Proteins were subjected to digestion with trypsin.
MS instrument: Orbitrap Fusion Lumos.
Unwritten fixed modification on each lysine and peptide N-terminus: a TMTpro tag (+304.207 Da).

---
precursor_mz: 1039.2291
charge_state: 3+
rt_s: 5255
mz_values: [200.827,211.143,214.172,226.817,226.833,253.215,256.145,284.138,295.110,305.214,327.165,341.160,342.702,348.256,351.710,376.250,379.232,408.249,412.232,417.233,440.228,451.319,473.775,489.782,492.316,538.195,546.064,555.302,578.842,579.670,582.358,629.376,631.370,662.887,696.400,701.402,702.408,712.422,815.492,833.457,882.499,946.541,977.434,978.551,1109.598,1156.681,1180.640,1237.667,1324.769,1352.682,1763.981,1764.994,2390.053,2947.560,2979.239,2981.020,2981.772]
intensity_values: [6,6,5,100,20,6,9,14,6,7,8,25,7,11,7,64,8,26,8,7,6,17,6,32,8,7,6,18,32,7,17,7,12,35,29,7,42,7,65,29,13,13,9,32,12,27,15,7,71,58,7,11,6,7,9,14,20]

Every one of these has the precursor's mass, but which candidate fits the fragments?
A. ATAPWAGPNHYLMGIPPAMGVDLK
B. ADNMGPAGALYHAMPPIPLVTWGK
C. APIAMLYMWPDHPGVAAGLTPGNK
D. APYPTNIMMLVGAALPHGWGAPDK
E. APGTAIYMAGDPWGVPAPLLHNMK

E; APGTAIYMAGDPWGVPAPLLHNMK. Matched b and y ions per candidate: 3 for A, 2 for B, 2 for C, 2 for D and 23 for E.

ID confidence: 0.99
Marked peaks:
mz,ion
451.319,y1
582.358,y2
696.400,y3
833.457,y4
417.233,y4^2
946.541,y5
473.775,y5^2
1156.681,y7
578.842,y7^2
1324.769,y9
662.887,y9^2
712.422,y10^2
1763.981,y13
882.499,y13^2
376.250,b1
631.370,b4
702.408,b5
815.492,b6
978.551,b7
1109.598,b8
1180.640,b9
1237.667,b10
1352.682,b11
348.256,a1
211.143,internal PL
256.145,internal PW-28
284.138,internal PW
295.110,internal YM
327.165,internal PGTA
341.160,internal PWG
379.232,internal PAPL
440.228,internal PWGV
492.316,internal PAPLL
629.376,internal PAPLLH
305.214,intact tag
1764.994,y13 iso1